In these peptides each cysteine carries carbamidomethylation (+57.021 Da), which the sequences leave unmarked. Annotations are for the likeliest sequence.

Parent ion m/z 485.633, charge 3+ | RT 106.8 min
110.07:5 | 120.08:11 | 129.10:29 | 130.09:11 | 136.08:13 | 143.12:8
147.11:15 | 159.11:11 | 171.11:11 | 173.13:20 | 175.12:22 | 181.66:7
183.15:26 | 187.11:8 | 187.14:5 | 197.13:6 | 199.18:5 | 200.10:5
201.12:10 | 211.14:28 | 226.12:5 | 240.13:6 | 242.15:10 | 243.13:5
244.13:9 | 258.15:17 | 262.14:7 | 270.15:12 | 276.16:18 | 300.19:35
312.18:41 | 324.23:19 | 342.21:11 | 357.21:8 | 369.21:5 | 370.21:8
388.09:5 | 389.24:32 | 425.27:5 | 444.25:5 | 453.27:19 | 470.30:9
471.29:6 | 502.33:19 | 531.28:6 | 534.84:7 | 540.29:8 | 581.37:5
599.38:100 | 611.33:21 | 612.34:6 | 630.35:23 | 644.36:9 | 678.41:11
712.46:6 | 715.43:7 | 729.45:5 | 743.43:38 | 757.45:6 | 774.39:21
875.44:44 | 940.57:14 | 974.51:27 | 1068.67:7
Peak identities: y1 +K (147.11) | y2 +E (276.16) | y3 +L (389.24) | y4 +L (502.33) | y5 +P (599.38) | y5^2+ (300.19) | y6 +L (712.46) | y8 +DL (940.57) | y9 +K (1068.67) | y9^2+ (534.84) | y12^2+ +STV (678.41) | b2 +VS (187.11) | b6 (630.35) | b7 +L (743.43) | y1-H2O (129.10) | y1-NH3 (130.09) | y2-H2O (258.15) | y5-H2O (581.37) | b3-H2O (270.15) | b4-H2O (369.21) | b6-H2O (612.34) | a2 (159.11) | a7 (715.43) | int(TV-CO) (173.13) | int(LP-CO) (183.15) | int(TV) (201.12) | int(LP) (211.14) | int(LE) (243.13) | int(KD) (244.13) | int(LLP) (324.23) | int(KDL) (357.21) | int(TVKD) (444.25) | int(PLLE) (453.27) | int(KDLL) (470.30)
Proposed sequence: VSTVKDLLPLLEK
Chance of being right: 99%
PTMs: none; Molecular formula: C67H119N15O20; Precursor neutral mass: 1453.877 Da; Order not fixed by the main ion series: T3-V4

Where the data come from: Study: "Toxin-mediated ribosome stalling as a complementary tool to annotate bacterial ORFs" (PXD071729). The sample comes from Mycobacterium tuberculosis H37Rv. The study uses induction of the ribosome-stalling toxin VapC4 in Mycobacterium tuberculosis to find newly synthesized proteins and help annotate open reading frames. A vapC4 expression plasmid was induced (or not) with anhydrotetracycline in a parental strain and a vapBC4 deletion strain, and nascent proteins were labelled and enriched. Enzymatic digestion was performed using trypsin. The measurements were made on Orbitrap Eclipse.